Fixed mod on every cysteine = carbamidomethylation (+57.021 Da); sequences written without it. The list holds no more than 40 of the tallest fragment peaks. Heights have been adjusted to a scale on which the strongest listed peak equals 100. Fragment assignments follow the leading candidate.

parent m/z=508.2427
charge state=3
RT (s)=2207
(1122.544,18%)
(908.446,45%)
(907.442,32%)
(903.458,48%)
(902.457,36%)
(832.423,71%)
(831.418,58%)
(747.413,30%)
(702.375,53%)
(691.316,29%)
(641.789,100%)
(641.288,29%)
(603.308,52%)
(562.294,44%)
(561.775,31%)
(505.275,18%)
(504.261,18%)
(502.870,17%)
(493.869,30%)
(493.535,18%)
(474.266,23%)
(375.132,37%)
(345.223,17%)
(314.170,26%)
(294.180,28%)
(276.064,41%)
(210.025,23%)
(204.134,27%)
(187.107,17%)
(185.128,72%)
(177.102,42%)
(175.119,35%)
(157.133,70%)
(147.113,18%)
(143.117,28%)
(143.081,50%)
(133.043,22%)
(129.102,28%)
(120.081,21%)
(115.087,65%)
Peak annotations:
115.087: a2
120.081: immonium F
129.102: y1-H2O
133.043: immonium C(cam)
143.081: b2
147.113: y1
187.107: y2-NH3
204.134: y2
375.132: internal VCD
505.275: y5
562.294: y6
641.288: y12²⁺
747.413: y8
907.442: y9
Best candidate: AAVCDVCGKGPGFGK
Conf.: firm
Lower-ranked matches: none found
PTMs: only the fixed ones; Theoretical neutral mass: 1521.7068 Da; Matched intensity: 30%; Measured neutral mass: 1521.706 Da; Residues the ladder does not order: C4-V6, G8-K9, P11-F13

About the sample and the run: The sample is from Amycolatopsis mediterranei S699. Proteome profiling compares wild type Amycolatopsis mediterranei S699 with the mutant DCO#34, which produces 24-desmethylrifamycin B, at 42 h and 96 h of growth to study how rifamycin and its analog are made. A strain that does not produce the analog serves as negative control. The sample: material: cells. Protein cleavage by trypsin. Measured on Q Exactive.